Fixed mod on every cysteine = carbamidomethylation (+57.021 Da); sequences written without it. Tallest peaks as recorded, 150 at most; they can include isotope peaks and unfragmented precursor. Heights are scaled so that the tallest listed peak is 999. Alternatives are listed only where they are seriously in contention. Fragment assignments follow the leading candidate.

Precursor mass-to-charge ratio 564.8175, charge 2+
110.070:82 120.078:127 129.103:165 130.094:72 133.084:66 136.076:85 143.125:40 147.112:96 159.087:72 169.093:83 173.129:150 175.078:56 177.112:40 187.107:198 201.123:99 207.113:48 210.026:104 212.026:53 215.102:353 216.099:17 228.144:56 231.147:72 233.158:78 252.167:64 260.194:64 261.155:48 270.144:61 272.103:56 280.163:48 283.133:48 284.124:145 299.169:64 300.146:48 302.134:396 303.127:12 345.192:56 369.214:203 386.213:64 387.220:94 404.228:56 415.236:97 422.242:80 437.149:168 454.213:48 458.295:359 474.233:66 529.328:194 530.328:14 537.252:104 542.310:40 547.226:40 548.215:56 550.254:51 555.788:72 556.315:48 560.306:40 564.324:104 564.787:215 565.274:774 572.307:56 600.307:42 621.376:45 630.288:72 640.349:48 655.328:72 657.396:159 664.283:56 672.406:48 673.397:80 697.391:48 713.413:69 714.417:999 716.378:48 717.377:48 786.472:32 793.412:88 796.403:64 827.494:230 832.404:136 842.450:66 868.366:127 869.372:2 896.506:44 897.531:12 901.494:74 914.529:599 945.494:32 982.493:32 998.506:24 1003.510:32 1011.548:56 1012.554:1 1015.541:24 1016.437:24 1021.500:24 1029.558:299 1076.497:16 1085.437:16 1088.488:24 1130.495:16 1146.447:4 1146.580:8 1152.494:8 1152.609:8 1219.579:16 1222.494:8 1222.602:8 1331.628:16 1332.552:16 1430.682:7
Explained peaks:
- y(1), 147.112
- y(2), 260.194
- y(4), 458.295
- y(5), 529.328
- y(6), 657.396
- y(7), 714.417
- y(8), 827.494
- y(9), 914.529
- y(10), 1029.558
- b(2), 215.102
- b(3), 302.134
- b(6), 600.307
- y(1)-H2O, 129.103
- y(7)-NH3, 697.391
- y(9)-H2O, 896.506
- y(10)-H2O, 1011.548
- b(3)-H2O, 284.124
- a(2), 187.107
- a(6), 572.307
- int. SL-CO, 173.129
- int. SL, 201.123
- int. APT, 270.144
- int. LGQ, 299.169
- y(5) iso1, 530.328
- y(10)-H2O iso1, 1012.554
What it could be:
* VDSLGQAPTLK (99%)
Precursor error: +1.6 ppm
Bonds covered: 9 of 10
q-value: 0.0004

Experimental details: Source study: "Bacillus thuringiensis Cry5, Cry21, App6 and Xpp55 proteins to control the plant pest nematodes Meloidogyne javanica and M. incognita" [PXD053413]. Species of origin: Bacillus thuringiensis. The sample was digested using trypsin. Data acquired on TripleTOF 6600.